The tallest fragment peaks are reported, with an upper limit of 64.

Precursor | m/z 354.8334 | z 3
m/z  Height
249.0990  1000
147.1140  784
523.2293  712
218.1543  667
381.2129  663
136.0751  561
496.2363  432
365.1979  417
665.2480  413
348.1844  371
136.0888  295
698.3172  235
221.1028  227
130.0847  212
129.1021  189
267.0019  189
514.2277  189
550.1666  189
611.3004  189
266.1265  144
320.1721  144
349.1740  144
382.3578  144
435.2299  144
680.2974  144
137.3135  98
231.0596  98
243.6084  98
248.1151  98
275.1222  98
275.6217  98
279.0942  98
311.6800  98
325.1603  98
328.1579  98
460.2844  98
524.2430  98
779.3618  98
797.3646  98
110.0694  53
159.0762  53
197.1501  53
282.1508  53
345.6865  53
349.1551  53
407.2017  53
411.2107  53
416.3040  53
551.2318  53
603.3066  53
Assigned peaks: 147.1140 y1+, 218.1543 y2+, 381.2129 y3+, 496.2363 y4+, 698.3172 y6+, 797.3646 y7+, 266.1265 b2+, 365.1979 b3+, 129.1021 y1-H2O+, 130.0847 y1-NH3+, 680.2974 y6-H2O+, 779.3618 y7-H2O+, 248.1151 b2-H2O+, 249.0990 b2-NH3+, 275.1222 b5-H2O++, 275.6217 b5-NH3++, 665.2480 b6-NH3+, 349.1551 precursor-NH3+++, 231.0596 int. DD, 110.0694 imm(H), 136.0751 imm(Y)
Proposed peptide: QHVSDDYAK
Estimated confidence: very strong, 99%
PTMs: none
Elemental formula: C45H67N13O17
Precursor error: +0.5 ppm
Share of listed intensity explained: 61%
Neutral mass: 1061.478 Da
Order not fixed by the main ion series: Q1-H2, S4-D5

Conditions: The sample was sourced from Vitis vinifera. Experimental condition: material: leaf apoplastic fluid; extract: apoplastic proteins, methanol/ammonium acetate precipitated, in-gel trypsin digest. The protease used was trypsin. The mass spectrometer used for acquisition was TripleTOF 6600.